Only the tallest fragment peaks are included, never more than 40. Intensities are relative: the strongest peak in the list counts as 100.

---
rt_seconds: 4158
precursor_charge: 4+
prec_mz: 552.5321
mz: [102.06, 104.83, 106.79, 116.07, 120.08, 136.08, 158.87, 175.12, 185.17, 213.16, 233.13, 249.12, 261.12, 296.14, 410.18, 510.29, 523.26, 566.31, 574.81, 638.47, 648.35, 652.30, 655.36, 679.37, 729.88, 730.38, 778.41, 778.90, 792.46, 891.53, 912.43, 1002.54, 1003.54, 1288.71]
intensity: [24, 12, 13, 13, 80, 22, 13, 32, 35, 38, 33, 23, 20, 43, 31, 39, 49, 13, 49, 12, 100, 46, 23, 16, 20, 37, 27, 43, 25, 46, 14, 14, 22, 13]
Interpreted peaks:
y1 +R	175.12
y8^2+	510.29
y9^2+ +E	574.81
y10^2+ +F	648.35
y11^2+ +Y	729.88
y12^2+ +P	778.41
b2 +TH[+57.0215]	296.14
b3 +N	410.18
b4 +L	523.26
b5 +E	652.30
b7 +PY	912.43
y5-NH3	655.36
y8-NH3	1002.54
y9-NH3^2+	566.31
int PY-CO	233.13
int PY	261.12
imm. E	102.06
imm. F	120.08
imm. Y	136.08
Assignment: TH[+57.0215]NLEPYFESFINNLRR
Certainty: moderate, 75%
Not ruled out: another sequence or form [very weak, 25%]

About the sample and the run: Species in the dataset: Mus musculus and Rattus norvegicus. The proteins underwent trypsin digestion.